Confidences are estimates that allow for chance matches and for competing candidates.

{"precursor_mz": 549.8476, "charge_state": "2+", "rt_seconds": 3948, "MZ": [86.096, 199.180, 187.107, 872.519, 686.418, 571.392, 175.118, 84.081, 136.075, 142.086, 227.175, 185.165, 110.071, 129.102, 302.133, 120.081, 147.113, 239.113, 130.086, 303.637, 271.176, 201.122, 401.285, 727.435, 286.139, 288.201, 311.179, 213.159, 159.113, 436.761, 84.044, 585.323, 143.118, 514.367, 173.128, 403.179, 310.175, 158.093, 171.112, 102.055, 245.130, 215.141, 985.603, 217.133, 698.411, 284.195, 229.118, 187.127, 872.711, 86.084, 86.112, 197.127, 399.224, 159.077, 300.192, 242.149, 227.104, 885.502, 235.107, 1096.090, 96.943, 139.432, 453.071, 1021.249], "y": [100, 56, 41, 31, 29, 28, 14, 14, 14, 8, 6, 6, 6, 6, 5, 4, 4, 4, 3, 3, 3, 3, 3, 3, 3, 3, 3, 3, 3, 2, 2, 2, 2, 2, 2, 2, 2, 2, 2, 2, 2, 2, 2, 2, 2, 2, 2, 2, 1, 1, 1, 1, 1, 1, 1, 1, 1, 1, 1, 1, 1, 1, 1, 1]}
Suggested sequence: LIK(cm)DGLIIR
Estimated confidence: medium
Also possible: none found
Peak identities:
y1: 175.118
y2: 288.201
y3: 401.285
y4: 514.367
y5: 571.392
y6: 686.418
y7: 872.519
y7^2: 436.761
y8: 985.603
b2: 227.175
b5: 585.323
b6: 698.411
y1-NH3: 158.093
y2-NH3: 271.176
a2: 199.180
int. GL-CO: 143.118
int. GL: 171.112
int. GLI: 284.195
int. DGL: 286.139
int. IK(cm): 300.192
int. K(cm)D: 302.133
int. DGLI: 399.224
immonium L/I: 86.096

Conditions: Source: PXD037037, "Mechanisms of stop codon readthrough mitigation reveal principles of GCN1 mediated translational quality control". The study covers Caenorhabditis elegans and Homo sapiens. The digestion used trypsin. Mass spectrometer Q Exactive HF, fragmentation HCD.